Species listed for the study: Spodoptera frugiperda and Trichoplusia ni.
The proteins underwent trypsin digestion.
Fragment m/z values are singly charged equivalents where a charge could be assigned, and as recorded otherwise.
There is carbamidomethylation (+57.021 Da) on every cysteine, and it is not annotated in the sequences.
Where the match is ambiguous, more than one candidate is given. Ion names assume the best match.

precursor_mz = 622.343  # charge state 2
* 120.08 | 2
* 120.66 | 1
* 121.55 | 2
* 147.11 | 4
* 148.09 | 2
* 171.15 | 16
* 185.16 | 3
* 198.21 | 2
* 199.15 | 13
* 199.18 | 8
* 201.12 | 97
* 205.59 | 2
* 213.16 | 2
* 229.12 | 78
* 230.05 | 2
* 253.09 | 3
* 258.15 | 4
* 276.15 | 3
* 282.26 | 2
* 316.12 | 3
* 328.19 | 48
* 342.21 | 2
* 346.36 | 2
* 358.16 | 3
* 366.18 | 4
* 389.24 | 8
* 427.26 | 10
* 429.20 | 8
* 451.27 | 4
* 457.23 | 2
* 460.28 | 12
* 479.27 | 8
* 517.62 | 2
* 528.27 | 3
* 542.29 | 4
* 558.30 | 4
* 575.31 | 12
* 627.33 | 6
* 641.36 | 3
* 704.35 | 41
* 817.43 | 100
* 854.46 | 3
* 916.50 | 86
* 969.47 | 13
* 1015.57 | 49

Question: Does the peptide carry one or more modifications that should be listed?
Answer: The answer is no.

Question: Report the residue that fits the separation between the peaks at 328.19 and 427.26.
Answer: The separation is 99.07, consistent with valine (V) at residue mass 99.07.

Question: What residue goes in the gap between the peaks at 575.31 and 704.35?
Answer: The gap equals 129.04 and corresponds to glutamate (E), which has a residue mass of 129.04.

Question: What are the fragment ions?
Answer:
147.11: y1 +K
276.15: y2 +E
389.24: y3 +L
460.28: y4 +A
575.31: y5 +D
704.35: y6 +E
817.43: y7 +I
916.50: y8 +V
1015.57: y9 +V
229.12: b2 +DI
328.19: b3 +V
427.26: b4 +V
258.15: y2-H2O
201.12: a2
171.15: internal-VV-CO
185.16: internal-IV-CO
199.15: internal-VV
213.16: internal-IV
316.12: internal-EDA
358.16: internal-IED
429.20: internal-IEDA
457.23: internal-VIED

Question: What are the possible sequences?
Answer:
- DIVVIEDALEK [confident]

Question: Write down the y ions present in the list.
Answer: y1, y2, y3, y4, y5, y6, y7, y8 and y9.

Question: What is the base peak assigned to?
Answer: Peak at m/z 817.43, assigned y7: the last 7 residues (IEDALEK), charge 1+.

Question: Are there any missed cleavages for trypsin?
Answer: None.